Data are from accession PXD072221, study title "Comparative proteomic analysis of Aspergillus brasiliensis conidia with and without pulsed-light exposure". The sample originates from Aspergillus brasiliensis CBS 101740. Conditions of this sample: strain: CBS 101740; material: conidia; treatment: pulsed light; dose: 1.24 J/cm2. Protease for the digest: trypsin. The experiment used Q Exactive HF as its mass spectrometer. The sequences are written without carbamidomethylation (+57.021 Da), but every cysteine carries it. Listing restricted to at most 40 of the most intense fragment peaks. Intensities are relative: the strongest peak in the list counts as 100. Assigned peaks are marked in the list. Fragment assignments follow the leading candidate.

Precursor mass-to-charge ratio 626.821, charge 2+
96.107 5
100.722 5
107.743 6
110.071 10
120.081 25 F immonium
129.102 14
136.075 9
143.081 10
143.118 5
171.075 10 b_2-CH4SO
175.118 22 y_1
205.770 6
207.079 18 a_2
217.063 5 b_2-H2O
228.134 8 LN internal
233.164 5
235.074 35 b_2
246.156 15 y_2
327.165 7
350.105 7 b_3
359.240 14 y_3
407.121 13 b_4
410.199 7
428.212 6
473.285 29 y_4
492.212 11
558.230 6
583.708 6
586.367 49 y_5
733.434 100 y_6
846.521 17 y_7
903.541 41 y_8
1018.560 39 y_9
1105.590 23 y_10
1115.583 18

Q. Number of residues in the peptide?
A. The peptide is 11 residues long.

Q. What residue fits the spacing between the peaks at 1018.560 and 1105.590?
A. The two peaks differ by 87.030; this matches serine (S), residue mass 87.032.

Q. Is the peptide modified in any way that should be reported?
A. Yes, report oxidation on M1.

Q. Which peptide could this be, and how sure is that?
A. M[Oxidation]SDGLFLNLAR
ID confidence: high
Could also be: nothing close

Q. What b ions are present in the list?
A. b2, b3 and b4.

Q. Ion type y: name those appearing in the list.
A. y1, y2, y3, y4, y5, y6, y7, y8, y9 and y10.